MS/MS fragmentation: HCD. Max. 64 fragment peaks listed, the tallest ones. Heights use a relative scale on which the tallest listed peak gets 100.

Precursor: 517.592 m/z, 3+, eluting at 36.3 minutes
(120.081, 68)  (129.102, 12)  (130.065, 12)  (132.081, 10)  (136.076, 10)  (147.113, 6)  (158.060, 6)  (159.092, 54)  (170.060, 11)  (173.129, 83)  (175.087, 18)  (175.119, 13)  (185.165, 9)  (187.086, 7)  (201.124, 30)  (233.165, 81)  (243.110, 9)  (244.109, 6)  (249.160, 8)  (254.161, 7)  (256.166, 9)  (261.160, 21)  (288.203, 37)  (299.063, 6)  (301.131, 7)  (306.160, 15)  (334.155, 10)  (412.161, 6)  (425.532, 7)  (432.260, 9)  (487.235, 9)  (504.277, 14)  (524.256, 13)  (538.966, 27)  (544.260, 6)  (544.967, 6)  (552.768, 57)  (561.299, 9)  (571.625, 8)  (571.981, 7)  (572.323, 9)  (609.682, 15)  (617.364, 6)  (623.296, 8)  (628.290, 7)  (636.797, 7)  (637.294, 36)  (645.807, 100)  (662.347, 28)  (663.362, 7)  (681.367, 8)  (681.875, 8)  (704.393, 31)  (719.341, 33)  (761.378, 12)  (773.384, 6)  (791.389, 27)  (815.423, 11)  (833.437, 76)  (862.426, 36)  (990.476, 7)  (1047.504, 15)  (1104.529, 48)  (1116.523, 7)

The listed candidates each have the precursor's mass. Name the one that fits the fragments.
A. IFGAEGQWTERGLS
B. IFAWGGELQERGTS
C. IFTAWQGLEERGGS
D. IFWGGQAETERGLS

Chosen: D (IFWGGQAETERGLS). Series b and y, matched ions: 7 for A, 3 for B, 3 for C and 13 for D.

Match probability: 99%
Peak identities:
immonium F: 120.081
immonium W: 159.092
y2-H2O: 201.124
a2: 233.165
internal GGQ: 243.110
internal WG: 244.109
b2: 261.160
internal WGG: 301.131
internal FW-CO: 306.160
internal FW: 334.155
y4: 432.260
y9-NH3²⁺: 487.235
y10²⁺: 524.256
y11-NH3²⁺: 544.260
y11²⁺: 552.768
y5: 561.299
y12-H2O²⁺: 636.797
y12-NH3²⁺: 637.294
y12²⁺: 645.807
y6: 662.347
y13²⁺: 719.341
y7-H2O: 773.384
y7: 791.389
y8: 862.426
b9: 990.476
y10: 1047.504
y11: 1104.529